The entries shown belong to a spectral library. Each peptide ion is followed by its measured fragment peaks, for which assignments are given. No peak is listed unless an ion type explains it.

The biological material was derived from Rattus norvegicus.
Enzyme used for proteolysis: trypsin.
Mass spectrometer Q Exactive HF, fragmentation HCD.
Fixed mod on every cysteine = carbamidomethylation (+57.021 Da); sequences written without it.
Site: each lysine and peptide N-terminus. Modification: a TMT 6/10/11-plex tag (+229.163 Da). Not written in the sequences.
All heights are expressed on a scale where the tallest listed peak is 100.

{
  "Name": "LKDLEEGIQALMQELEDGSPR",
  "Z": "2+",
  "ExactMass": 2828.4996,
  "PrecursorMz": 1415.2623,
  "mz_values": [112.088,175.119,230.171,255.146,272.171,343.255,398.215,416.226,531.253,660.296,700.516,773.375,815.541,902.421,928.627,1030.488,1057.663,1161.523,1186.710,1244.132,1274.609,1345.639,1356.795,1406.249,1406.744,1473.689,1474.696,1484.875,1555.894,1643.802,1668.987,1772.852,1800.028,2014.988,2015.981,2130.010,2414.274],
  "intensity_values": [2.60,3.45,9.51,7.37,8.91,5.99,4.03,100.00,12.08,3.20,10.56,8.48,42.83,3.99,7.70,4.06,12.59,5.61,16.45,4.60,3.53,5.05,7.53,15.16,30.97,3.55,3.71,4.96,4.94,10.07,6.68,4.14,2.73,10.60,14.42,3.20,17.66],
  "assignment": ["immonium R-NH3","y1","cleaved tag","y2-NH3","y2","b1","y4-H2O","y4","y5","y6","b2","y7","b3","y8","b4","y9","b5","y10","b6","y20++","y11","y12","b8","parent-H2O++","parent-NH3++","y13","y13 isotope","b9","b10","y15","b11","y16","b12","y18","y18 isotope","y19","b17"]
}
Conf.: 99%

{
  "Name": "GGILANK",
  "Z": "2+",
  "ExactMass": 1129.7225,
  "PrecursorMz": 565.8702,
  "mz_values": [230.171,344.215,376.276,429.305,457.300,490.322,557.354,561.356,570.383,641.425,674.444,755.456],
  "intensity_values": [100.00,11.71,27.30,12.07,19.20,11.57,5.61,14.05,15.35,10.09,16.75,4.95],
  "assignment": ["cleaved tag","b2","y1","a3","b3","y2","parent-NH3++","y3","b4","b5","y4","b6"]
}
Conf.: 99%

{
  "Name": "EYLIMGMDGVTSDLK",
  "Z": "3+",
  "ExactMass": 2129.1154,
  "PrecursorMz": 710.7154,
  "mz_values": [104.054,136.076,161.075,161.093,189.069,189.087,201.124,230.171,304.099,361.119,376.276,435.138,489.361,522.278,604.390,635.361,691.423,748.445,792.469,879.487,936.506,1067.551,1182.573,1239.605],
  "intensity_values": [52.93,22.08,5.44,5.47,18.60,6.49,8.72,38.09,12.81,7.72,100.00,13.81,69.58,14.92,43.75,50.93,50.34,83.11,94.73,41.87,54.00,7.84,12.54,29.35],
  "assignment": ["immonium M","immonium Y","int(MG-CO)","int(TS-CO)","int(MG)","int(TS)","int(VT)","cleaved tag","int(GMD)","int(GMDG)","y1","int(MGMD)","y2","b2","y3","b3","y4","b4","y5","b5","b6","b7","b8","b9"]
}
Conf.: 99%

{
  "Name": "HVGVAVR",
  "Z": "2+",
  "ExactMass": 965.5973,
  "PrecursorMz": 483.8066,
  "mz_values": [110.072,112.087,158.092,175.119,230.171,274.188,347.218,367.228,466.299,501.310,600.383,693.425],
  "intensity_values": [69.94,19.45,21.67,100.00,63.13,9.20,10.95,15.38,10.55,9.59,11.73,21.34],
  "assignment": ["immonium H","immonium R-NH3","y1-NH3","y1","cleaved tag","y2","b5++","b1","b2","y5","y6","b5"]
}
Conf.: 90%

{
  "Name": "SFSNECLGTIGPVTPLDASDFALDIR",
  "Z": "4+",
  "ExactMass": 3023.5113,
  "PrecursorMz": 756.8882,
  "mz_values": [120.081,133.043,175.119,230.171,254.150,288.203,298.177,326.171,355.198,403.232,516.317,587.356,665.352,666.844,734.426,794.388,849.444,936.485,954.420,1007.521,1067.507,1122.547,1207.575,1208.562,1225.576,1235.628,1320.647,1332.683,1433.720],
  "intensity_values": [36.14,17.66,16.14,19.53,23.60,100.00,20.01,33.73,17.40,13.88,16.72,25.89,16.50,14.10,34.54,41.84,23.94,27.31,51.70,19.59,21.92,32.45,20.03,12.56,10.97,10.82,11.68,51.91,10.23],
  "assignment": ["immonium F","immonium C(cam)","y1","cleaved tag","int(GPV)","y2","int(PVT)","int(PLD)","int(GPVT)","y3","y4","y5","b4","y12++","y6","b5","y7","y8","b6","y9","b7","y10","b9-H2O","b9-NH3","b9","y11","b10-H2O","y12","y13"]
}
Conf.: 99%